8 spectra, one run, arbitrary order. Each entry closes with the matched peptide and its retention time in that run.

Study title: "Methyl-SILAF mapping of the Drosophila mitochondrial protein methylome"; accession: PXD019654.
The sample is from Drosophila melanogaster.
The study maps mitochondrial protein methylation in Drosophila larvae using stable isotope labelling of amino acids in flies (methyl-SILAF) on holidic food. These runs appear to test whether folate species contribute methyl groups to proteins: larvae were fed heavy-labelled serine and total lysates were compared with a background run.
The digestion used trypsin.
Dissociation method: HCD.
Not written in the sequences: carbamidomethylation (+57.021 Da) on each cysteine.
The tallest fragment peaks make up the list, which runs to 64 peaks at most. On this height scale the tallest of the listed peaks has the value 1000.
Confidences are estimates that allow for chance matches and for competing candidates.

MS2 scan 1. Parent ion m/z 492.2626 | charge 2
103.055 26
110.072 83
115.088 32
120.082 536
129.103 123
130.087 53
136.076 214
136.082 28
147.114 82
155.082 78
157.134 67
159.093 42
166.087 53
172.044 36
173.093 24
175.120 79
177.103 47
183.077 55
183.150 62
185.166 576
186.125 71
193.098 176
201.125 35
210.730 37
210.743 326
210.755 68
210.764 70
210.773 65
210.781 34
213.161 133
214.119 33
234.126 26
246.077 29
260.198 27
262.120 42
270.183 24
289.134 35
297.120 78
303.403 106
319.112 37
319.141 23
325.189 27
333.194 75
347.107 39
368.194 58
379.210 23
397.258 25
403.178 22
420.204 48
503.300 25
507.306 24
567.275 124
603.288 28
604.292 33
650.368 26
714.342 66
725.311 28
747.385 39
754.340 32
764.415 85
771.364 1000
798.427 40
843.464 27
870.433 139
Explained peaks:
175.120  y1
420.204  y3
567.275  y4
714.342  y5
771.364  y6
870.433  y7
213.161  b2
270.183  b3
289.134  y2-NH3
403.178  y3-NH3
754.340  y6-NH3
185.166  a2
234.126  internal FN-CO
262.120  internal FN
120.082  immonium F
Peptide: LVGFFNMR
Est. probability: 0.99
Elution time: 119.3 minutes

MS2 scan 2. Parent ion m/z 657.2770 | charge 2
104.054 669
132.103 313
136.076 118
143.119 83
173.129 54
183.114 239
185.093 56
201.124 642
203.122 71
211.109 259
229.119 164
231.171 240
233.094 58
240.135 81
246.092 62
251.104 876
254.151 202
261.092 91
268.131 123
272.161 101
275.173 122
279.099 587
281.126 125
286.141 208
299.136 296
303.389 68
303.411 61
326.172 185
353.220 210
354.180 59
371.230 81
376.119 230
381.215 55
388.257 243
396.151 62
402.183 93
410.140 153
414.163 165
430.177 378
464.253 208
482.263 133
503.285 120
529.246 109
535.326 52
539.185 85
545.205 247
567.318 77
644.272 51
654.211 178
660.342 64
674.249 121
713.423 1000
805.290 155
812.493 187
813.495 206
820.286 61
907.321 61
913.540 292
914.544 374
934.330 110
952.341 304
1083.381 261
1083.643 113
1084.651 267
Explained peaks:
132.103  y1
231.171  y2
660.342  y6
279.099  b2
410.140  b3
539.185  b4
654.211  b5
952.341  b8
1083.381  b9
820.286  b7-H2O
934.330  b8-H2O
251.104  a2
281.126  internal PSN-H2O
299.136  internal PSN
376.119  internal MED
414.163  internal DPSN
430.177  internal PSNM
529.246  internal PSNMV
104.054  immonium M
136.076  immonium Y
Peptide: DYMEDPSNMVL
Est. probability: 0.99
Another precursor seems to contribute: EVGLTVPLDLGAK/2 at m/z 656.38, with b2 229.119, y3 275.173, b3 286.141, y4 388.257, y5 503.285, y7 713.423, y8 812.493, y9 913.540, y11 1083.643
Elution time: 117.1 minutes

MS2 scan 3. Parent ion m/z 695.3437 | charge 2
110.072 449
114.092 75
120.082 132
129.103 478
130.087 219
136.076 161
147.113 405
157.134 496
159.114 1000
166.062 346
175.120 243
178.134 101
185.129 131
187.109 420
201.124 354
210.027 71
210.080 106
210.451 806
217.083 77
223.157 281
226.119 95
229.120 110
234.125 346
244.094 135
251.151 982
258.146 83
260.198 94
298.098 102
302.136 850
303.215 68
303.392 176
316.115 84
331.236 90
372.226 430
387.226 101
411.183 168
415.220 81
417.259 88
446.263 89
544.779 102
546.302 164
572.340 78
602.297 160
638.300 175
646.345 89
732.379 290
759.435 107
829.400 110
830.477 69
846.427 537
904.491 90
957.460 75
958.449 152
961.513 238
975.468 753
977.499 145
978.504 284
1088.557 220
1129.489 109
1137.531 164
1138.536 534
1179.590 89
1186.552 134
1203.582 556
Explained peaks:
175.120  y1
303.215  y2
417.259  y3
546.302  y4
732.379  y5
846.427  y6
975.468  y7
1088.557  y8
544.779  y8²⁺
1203.582  y9
602.297  y9²⁺
187.109  b2
302.136  b3
415.220  b4
829.400  y6-NH3
957.460  y7-H2O
958.449  y7-NH3
1186.552  y9-NH3
159.114  a2
387.226  a4
Peptide: SVDIENWENKR
Est. probability: 0.99
Another precursor seems to contribute: LHCSMLAEDAIK/2 at m/z 694.34, with y1 147.113, b2 251.151, y2 260.198, y3 331.236, b3 411.183, y4 446.263, y6 646.345, y9 977.499, y10 1137.531
Elution time: 81.2 minutes

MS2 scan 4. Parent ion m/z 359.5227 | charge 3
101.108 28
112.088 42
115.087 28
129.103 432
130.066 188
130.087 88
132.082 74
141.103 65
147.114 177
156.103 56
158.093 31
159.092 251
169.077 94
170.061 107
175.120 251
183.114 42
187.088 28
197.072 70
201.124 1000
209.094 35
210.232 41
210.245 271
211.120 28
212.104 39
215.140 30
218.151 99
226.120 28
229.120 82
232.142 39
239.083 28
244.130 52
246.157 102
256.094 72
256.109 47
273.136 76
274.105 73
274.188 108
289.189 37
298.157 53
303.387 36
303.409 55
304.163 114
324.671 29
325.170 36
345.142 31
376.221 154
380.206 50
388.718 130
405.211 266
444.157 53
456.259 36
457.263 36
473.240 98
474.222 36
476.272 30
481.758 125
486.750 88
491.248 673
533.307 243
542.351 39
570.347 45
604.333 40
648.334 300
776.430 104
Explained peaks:
175.120  y1
304.163  y2
405.211  y3
533.307  y4
648.334  y5
324.671  y5²⁺
776.430  y6
388.718  y6²⁺
481.758  y7²⁺
158.093  y1-NH3
380.206  y6-NH3²⁺
273.136  a2
474.222  internal DKTE
101.108  immonium K
112.088  immonium R-NH3
159.092  immonium W
Peptide: NWKDKTER
Est. probability: 0.99
Another precursor seems to contribute: DIDSAAK/2 at m/z 360.18, with y1 147.114, y2 218.151, b2 229.120, y3 289.189, y4 376.221, y5 491.248, y6 604.333
Elution time: 37.9 minutes

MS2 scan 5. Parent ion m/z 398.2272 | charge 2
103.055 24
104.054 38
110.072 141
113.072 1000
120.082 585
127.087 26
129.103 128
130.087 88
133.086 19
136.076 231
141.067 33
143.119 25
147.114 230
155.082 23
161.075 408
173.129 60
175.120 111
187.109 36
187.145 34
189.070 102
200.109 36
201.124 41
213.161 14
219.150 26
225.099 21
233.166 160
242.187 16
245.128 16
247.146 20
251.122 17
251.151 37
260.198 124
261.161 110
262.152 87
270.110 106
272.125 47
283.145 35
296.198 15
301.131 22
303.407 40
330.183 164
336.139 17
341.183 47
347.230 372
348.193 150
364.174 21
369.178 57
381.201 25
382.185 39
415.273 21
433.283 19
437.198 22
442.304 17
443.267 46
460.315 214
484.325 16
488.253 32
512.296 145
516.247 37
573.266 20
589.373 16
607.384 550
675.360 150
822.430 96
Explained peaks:
147.114  y1
260.198  y2
347.230  y3
460.315  y4
607.384  y5
189.070  b2
336.139  b3
129.103  y1-H2O
130.087  y1-NH3
242.187  y2-H2O
442.304  y4-H2O
589.373  y5-H2O
161.075  a2
173.129  internal IS-CO
201.124  internal IS
233.166  internal FI-CO
261.161  internal FI
330.183  internal FIS-H2O
348.193  internal FIS
104.054  immonium M
120.082  immonium F
Peptide: GMFISIK
Est. probability: 0.99
Elution time: 100.1 minutes

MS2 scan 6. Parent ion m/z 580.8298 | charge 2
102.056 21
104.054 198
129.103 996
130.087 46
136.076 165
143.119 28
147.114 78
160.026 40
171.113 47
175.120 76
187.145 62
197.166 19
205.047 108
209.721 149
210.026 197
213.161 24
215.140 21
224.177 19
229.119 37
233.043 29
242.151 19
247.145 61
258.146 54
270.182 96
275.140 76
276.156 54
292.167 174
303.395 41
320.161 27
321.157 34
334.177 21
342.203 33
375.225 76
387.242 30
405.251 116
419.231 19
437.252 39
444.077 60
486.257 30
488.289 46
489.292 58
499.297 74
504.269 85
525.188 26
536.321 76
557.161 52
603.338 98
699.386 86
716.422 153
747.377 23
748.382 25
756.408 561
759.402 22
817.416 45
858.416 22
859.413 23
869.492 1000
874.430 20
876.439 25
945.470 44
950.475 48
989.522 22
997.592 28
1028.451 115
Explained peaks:
175.120  y1
437.252  y3
536.321  y4
699.386  y5
756.408  y6
869.492  y7
997.592  y8
499.297  y8²⁺
292.167  b2
405.251  b3
321.157  y2-NH3
275.140  b2-NH3
387.242  b3-H2O
143.119  internal LG-CO
171.113  internal LG
320.161  internal GYV
334.177  internal LGY
419.231  internal GYVV
136.076  immonium Y
Peptide: YKLGYVVYR
Est. probability: 0.99
Elution time: 85.8 minutes

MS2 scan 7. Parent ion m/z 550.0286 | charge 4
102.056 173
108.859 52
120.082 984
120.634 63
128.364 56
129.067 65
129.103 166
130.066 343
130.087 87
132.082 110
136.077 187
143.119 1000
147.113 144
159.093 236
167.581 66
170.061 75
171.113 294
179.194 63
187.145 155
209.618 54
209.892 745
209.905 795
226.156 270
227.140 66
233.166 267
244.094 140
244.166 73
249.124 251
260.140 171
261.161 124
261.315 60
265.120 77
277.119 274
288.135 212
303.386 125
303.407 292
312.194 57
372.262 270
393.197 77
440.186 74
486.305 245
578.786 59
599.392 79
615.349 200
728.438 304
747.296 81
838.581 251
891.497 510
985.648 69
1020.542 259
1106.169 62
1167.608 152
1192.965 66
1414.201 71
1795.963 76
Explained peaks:
147.113  y1
372.262  y3
486.305  y4
615.349  y5
728.438  y6
891.497  y7
1020.542  y8
1167.608  y9
171.113  b2
129.103  y1-H2O
130.087  y1-NH3
143.119  a2
244.166  a3
226.156  internal PK
233.166  internal LF-CO
244.094  internal NE
249.124  internal FE-CO
260.140  internal TW-CO
261.161  internal LF
277.119  internal FE
288.135  internal TW
440.186  internal FEY
102.056  immonium E
120.082  immonium F
136.077  immonium Y
159.093  immonium W
Peptide: GITWNEDTLFEYLENPKK
Est. probability: 0.95
Elution time: 137.3 minutes

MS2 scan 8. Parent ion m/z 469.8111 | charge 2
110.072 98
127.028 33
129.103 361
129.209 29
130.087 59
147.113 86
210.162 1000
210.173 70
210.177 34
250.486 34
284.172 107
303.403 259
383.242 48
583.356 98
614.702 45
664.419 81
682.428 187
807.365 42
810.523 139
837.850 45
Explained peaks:
147.113  y1
284.172  y2
383.242  y3
583.356  y5
682.428  y6
810.523  y7
129.103  y1-H2O
130.087  y1-NH3
664.419  y6-H2O
110.072  immonium H
Peptide: KKVTVVHK
Est. probability: 0.99
Elution time: 30.1 minutes